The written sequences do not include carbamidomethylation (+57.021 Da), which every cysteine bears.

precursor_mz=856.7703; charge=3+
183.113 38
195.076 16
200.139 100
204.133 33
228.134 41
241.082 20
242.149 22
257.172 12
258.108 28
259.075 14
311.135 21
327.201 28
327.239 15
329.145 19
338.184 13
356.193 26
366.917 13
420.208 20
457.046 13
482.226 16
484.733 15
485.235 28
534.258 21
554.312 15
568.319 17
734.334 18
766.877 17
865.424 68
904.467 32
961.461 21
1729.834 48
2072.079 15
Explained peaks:
204.133 → y2 +GK
420.208 → y4 +SE
534.258 → y5 +N
734.334 → y7 +AE
961.461 → y9 +NL
1729.834 → y17
865.424 → y17^2
228.134 → b2 +NL
356.193 → b3 +Q
485.235 → b4 +E
338.184 → b3-H2O
200.139 → a2
242.149 → int LQ
258.108 → int QE
311.135 → int QEA-H2O
329.145 → int QEA
ID: NLQEALGLPTGVGNKDNLAENSEGK 90%
Chemical formula: C107H178N32O41 | Precursor mass error: +2.5 ppm | Share of listed intensity explained: 64% | From protein: C-type lectin domain family 11 member A (Clec11a, O88201) | Position in protein: 50-74 | Residues whose order the peaks leave open: N1-L2, A5-L8, P9-D16, N17-L18, A19-E20, S22-E23, G24-K25

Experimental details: The sample analysed here came from Rattus rattus. Conditions of this sample: material: limb bone; extract: acid-insoluble guanidine hydrochloride extract. The proteins had been digested by trypsin. Recorded on Q Exactive HF.